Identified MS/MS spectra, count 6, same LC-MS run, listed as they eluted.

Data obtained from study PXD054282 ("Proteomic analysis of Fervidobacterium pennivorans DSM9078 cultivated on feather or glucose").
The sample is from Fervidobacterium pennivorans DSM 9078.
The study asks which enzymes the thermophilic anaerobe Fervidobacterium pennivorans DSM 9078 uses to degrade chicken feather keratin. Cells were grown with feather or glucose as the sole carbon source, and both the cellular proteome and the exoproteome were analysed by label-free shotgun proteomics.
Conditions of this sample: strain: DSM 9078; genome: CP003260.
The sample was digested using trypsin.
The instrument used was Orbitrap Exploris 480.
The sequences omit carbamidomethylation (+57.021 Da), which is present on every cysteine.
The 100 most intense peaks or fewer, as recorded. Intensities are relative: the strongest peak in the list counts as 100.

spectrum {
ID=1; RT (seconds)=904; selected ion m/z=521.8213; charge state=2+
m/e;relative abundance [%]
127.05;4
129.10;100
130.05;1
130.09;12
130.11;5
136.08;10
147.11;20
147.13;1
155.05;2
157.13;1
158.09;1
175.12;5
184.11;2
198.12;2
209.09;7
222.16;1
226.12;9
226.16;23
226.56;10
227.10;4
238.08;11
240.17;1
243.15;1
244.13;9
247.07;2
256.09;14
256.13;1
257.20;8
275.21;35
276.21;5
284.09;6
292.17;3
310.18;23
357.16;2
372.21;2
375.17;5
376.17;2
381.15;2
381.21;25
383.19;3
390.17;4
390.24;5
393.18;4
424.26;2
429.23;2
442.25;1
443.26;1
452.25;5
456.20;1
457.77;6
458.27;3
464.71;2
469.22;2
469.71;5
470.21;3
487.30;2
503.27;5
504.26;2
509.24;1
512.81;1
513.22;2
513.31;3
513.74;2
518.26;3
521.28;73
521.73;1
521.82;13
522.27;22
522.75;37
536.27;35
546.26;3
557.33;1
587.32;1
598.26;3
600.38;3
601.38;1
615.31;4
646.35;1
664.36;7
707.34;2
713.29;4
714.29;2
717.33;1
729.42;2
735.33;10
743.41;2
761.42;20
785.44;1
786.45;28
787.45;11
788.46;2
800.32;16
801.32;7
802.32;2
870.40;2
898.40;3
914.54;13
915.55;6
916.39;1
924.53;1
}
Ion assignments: 175.12 = y1, 487.30 = y4, 600.38 = y5, 729.42 = y6, 786.45 = y7, 914.54 = y8, 457.77 = y8 2+, 257.20 = b2, 443.26 = b4, 158.09 = y1-NH3, 240.17 = b2-NH3, 513.31 = precursor-NH3 2+, 521.82 = precursor 2+, 458.27 = y8 2+ isotope, 601.38 = y5 isotope, 787.45 = y7 isotope, 788.46 = y7 2nd isotope, 915.55 = y8 isotope
Best candidate: KKGEILQAR
Estimated probability: 0.90
Probable second peptide in the scan: NKSDEYMR, 2+, precursor 521.73. Ions: 243.15 = b2, 469.22 = y3, 598.26 = y4, 713.29 = y5, 800.32 = y6

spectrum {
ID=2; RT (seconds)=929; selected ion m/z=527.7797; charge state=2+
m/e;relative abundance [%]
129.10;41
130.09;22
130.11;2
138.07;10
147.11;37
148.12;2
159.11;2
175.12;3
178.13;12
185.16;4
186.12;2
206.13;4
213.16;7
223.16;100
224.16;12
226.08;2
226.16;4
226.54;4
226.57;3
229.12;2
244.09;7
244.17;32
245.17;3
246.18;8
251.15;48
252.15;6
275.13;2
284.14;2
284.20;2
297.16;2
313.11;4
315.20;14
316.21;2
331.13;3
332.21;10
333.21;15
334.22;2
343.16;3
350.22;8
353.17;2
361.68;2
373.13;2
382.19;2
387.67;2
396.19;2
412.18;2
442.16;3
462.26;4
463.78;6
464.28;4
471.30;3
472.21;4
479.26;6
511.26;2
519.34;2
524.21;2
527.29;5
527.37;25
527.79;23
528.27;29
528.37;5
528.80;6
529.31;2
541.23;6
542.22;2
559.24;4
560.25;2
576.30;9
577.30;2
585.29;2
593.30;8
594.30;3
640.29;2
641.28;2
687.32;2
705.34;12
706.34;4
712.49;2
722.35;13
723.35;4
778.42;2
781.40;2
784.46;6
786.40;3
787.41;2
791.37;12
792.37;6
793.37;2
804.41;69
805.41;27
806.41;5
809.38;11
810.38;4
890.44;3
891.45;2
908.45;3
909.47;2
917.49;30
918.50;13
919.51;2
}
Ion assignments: 147.11 = y1, 246.18 = y2, 333.21 = y3, 462.26 = y4, 576.30 = y5, 705.34 = y6, 804.41 = y7, 917.49 = y8, 251.15 = b2, 350.22 = b3, 479.26 = b4, 593.30 = b5, 297.16 = b5 2+, 722.35 = b6, 361.68 = b6 2+, 809.38 = b7, 908.45 = b8, 129.10 = y1-H2O, 130.09 = y1-NH3, 315.20 = y3-H2O, 786.40 = y7-H2O, 332.21 = b3-H2O, 353.17 = b6-NH3 2+, 791.37 = b7-H2O, 396.19 = b7-H2O 2+, 890.44 = b8-H2O, 223.16 = a2, 185.16 = internal IV-CO, 213.16 = internal IV, 226.08 = internal EN-H2O, 229.12 = internal VE, 244.09 = internal EN, 313.11 = internal NES-H2O, 331.13 = internal NES, 343.16 = internal VEN, 373.13 = internal ENE, 472.21 = internal VENE, 130.11 = y1-H2O isotope, 148.12 = y1 isotope, 224.16 = a2 isotope, 252.15 = b2 isotope, 316.21 = y3-H2O isotope, 334.22 = y3 isotope, 577.30 = y5 isotope, 594.30 = b5 isotope, 706.34 = y6 isotope, 723.35 = b6 isotope, 787.41 = y7-H2O isotope, 792.37 = b7-H2O isotope, 793.37 = b7-H2O 2nd isotope, 805.41 = y7 isotope, 806.41 = y7 2nd isotope, 810.38 = b7 isotope, 918.50 = y8 isotope
Best candidate: HIVENESVK
Estimated probability: 0.99

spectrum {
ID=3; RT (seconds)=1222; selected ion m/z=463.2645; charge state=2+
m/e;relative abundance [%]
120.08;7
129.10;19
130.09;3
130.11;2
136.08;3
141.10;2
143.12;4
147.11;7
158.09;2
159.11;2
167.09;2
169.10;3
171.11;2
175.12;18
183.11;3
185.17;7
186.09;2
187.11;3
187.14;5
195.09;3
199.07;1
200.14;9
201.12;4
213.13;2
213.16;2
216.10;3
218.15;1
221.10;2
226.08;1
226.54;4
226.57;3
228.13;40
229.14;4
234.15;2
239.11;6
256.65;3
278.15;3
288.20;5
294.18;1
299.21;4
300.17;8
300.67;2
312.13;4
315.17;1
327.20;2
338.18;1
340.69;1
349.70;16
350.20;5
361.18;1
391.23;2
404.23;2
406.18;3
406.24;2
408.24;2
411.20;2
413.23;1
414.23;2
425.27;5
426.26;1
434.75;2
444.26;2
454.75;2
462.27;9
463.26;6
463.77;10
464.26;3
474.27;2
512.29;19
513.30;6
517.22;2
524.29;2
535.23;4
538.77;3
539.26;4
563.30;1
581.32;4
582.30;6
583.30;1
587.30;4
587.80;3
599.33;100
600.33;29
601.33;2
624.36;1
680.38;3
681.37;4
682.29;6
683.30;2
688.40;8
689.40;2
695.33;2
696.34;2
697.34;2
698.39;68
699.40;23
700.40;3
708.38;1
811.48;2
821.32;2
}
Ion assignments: 175.12 = y1, 288.20 = y2, 512.29 = y4, 256.65 = y4 2+, 599.33 = y5, 300.17 = y5 2+, 698.39 = y6, 349.70 = y6 2+, 811.48 = y7, 406.24 = y7 2+, 434.75 = y8 2+, 228.13 = b3, 327.20 = b4, 414.23 = b5, 158.09 = y1-NH3, 408.24 = y3-NH3, 581.32 = y5-H2O, 582.30 = y5-NH3, 680.38 = y6-H2O, 681.37 = y6-NH3, 340.69 = y6-H2O 2+, 200.14 = a3, 299.21 = a4, 454.75 = precursor-NH3 2+, 463.26 = precursor 2+, 143.12 = internal GI-CO, 159.11 = internal VS-CO, 169.10 = internal VS-H2O, 171.11 = internal GI, 185.17 = internal IV-CO, 187.11 = internal VS, 213.16 = internal IV, 312.13 = internal SSH, 338.18 = internal SHI, 411.20 = internal VSSH, 229.14 = b3 isotope, 300.67 = y5 2+ isotope, 350.20 = y6 2+ isotope, 513.30 = y4 isotope, 583.30 = y5-NH3 isotope, 600.33 = y5 isotope, 601.33 = y5 2nd isotope, 699.40 = y6 isotope, 700.40 = y6 2nd isotope
Best candidate: GGIVSSHIR
Estimated probability: 0.99

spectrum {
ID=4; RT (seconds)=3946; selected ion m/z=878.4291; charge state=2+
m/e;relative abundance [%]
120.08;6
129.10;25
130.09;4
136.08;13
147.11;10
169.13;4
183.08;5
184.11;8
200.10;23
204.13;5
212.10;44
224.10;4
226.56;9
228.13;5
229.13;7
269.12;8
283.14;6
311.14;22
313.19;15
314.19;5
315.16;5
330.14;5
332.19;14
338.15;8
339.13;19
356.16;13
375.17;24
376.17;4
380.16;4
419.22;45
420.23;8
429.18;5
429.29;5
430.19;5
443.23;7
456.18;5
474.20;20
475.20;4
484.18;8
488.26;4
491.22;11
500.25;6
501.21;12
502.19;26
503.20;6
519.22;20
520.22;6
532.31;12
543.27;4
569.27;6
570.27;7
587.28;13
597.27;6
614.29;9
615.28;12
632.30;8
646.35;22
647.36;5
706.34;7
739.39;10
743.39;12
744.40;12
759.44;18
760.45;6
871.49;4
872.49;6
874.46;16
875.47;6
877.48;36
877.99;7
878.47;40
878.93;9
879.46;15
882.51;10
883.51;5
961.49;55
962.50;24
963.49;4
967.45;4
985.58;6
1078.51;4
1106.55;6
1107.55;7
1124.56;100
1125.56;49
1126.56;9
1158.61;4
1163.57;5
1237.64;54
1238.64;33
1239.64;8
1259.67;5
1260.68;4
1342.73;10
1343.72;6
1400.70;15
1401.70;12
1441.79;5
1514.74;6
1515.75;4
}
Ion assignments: 147.11 = y1, 332.19 = y3, 419.22 = y4, 532.31 = y5, 646.35 = y6, 759.44 = y7, 874.46 = y8, 961.49 = y9, 1124.56 = y10, 1237.64 = y11, 1400.70 = y12, 1514.74 = y13, 356.16 = b4, 519.22 = b5, 632.30 = b6, 129.10 = y1-H2O, 130.09 = y1-NH3, 315.16 = y3-NH3, 1106.55 = y10-H2O, 224.10 = b3-H2O, 338.15 = b4-H2O, 339.13 = b4-NH3, 501.21 = b5-H2O, 502.19 = b5-NH3, 614.29 = b6-H2O, 615.28 = b6-NH3, 491.22 = a5, 184.11 = internal PN-CO, 212.10 = internal PN, 228.13 = internal IN, 269.12 = internal GPN, 375.17 = internal PNY, 430.19 = internal SDIN, 136.08 = imm Y, 376.17 = internal PNY isotope, 420.23 = y4 isotope, 503.20 = b5-NH3 isotope, 520.22 = b5 isotope, 647.36 = y6 isotope, 875.47 = y8 isotope, 962.50 = y9 isotope, 963.49 = y9 2nd isotope, 1107.55 = y10-H2O isotope, 1125.56 = y10 isotope, 1126.56 = y10 2nd isotope, 1238.64 = y11 isotope, 1239.64 = y11 2nd isotope, 1401.70 = y12 isotope, 1515.75 = y13 isotope
Best candidate: SGPNYLYSDINISGQK
Estimated probability: 0.99

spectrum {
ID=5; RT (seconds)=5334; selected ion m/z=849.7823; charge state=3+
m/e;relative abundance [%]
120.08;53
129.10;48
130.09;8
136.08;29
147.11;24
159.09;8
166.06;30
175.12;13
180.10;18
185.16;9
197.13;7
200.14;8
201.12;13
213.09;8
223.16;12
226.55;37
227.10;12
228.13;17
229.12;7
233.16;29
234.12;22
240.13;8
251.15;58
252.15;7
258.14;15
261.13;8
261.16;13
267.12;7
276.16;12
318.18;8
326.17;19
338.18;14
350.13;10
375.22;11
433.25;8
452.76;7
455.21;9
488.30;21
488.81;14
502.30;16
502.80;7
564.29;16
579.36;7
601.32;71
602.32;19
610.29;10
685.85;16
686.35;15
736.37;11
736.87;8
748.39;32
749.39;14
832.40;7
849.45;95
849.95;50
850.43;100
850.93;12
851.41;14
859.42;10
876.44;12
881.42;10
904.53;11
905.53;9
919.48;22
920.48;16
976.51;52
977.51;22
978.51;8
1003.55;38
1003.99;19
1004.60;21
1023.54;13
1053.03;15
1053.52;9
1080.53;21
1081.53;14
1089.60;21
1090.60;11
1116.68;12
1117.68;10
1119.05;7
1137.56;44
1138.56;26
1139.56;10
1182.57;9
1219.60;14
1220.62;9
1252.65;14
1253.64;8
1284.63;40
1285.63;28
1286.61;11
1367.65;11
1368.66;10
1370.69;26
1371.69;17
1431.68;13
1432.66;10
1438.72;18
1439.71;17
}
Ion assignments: 147.11 = y1, 375.22 = y3, 601.32 = y5, 748.39 = y6, 876.44 = y7, 1080.53 = y9, 1137.56 = y10, 1284.63 = y11, 251.15 = b2, 338.18 = b3, 579.36 = b5, 452.76 = b8 2+, 502.30 = b9 2+, 1116.68 = b10, 129.10 = y1-H2O, 130.09 = y1-NH3, 258.14 = y2-H2O, 859.42 = y7-NH3, 1367.65 = y12-CH4SO, 433.25 = b4-H2O, 223.16 = a2, 326.17 = internal PDL, 455.21 = internal PEVE, 120.08 = imm F, 252.15 = b2 isotope, 502.80 = b9 2+ isotope, 602.32 = y5 isotope, 749.39 = y6 isotope, 1081.53 = y9 isotope, 1117.68 = b10 isotope, 1138.56 = y10 isotope, 1139.56 = y10 2nd isotope, 1285.63 = y11 isotope, 1368.66 = y12-CH4SO isotope
Best candidate: IHSLKPDLVIM[Oxidation]FGGFQFPEVEK
Estimated probability: 0.99

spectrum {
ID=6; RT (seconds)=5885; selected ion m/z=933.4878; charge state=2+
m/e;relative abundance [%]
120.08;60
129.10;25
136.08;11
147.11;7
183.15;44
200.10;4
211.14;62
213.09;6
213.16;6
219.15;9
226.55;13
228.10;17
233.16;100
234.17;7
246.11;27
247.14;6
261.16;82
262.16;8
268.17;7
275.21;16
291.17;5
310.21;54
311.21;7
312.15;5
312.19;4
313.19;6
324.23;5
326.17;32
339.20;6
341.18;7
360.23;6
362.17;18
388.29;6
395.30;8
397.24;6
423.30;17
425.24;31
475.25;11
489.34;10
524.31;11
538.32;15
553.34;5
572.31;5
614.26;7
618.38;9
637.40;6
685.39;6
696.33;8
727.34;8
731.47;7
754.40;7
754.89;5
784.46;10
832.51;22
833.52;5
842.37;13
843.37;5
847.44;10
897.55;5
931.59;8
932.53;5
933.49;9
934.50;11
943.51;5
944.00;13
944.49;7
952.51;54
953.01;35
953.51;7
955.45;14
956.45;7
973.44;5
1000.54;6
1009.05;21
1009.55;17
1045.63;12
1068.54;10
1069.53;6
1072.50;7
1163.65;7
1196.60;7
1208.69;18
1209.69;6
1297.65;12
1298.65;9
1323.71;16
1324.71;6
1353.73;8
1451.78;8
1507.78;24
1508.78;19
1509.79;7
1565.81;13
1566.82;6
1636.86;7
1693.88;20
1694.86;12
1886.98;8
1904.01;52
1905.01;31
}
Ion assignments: 147.11 = y1, 291.17 = y3, 614.26 = y5, 727.34 = y6, 842.37 = y7, 955.45 = y8, 1068.54 = y9, 1196.60 = y10, 1297.65 = y11, 1507.78 = y13, 754.40 = y13 2+, 246.11 = b3, 129.10 = y1-H2O, 228.10 = b3-H2O, 341.18 = b4-H2O, 136.08 = imm Y, 843.37 = y7 isotope, 956.45 = y8 isotope, 1298.65 = y11 isotope, 1508.78 = y13 isotope, 1509.79 = y13 2nd isotope
Best candidate: SGTLPLTQLIDLCYSGK
Estimated probability: 0.90